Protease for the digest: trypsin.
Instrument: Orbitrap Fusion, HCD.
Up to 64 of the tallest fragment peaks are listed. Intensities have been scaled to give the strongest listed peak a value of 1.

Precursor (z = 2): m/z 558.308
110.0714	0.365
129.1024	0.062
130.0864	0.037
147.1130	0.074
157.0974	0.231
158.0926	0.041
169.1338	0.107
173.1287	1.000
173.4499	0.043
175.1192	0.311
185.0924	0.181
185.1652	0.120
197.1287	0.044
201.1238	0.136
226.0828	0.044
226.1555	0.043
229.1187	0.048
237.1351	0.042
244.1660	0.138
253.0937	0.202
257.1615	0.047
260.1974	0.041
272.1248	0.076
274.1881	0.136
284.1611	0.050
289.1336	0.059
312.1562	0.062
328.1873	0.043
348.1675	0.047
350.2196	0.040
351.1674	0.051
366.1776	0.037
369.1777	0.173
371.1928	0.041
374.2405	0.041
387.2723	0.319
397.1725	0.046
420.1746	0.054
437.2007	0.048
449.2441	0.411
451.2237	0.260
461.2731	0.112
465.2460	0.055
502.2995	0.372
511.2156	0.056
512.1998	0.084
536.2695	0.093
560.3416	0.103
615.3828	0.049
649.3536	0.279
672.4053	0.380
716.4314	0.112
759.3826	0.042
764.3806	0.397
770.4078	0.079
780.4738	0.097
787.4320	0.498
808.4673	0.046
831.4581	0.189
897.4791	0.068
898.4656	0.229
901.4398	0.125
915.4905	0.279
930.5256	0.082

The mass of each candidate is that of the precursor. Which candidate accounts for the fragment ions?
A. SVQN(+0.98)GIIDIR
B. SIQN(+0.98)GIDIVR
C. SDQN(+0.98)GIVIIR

Final answer: B, SIQN(+0.98)GIDIVR. Totals of matched b and y ions: 1 for A, 9 for B and 1 for C.

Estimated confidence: 99%
Marked peaks: 175.1192 y1 | 274.1881 y2 | 387.2723 y3 | 502.2995 y4 | 615.3828 y5 | 672.4053 y6 | 787.4320 y7 | 915.4905 y8 | 201.1238 b2 | 158.0926 y1-NH3 | 257.1615 y2-NH3 | 770.4078 y7-NH3 | 897.4791 y8-H2O | 898.4656 y8-NH3 | 449.2441 y8-H2O^2 | 312.1562 b3-NH3 | 173.1287 a2 | 229.1187 int. ID | 328.1873 int. DIV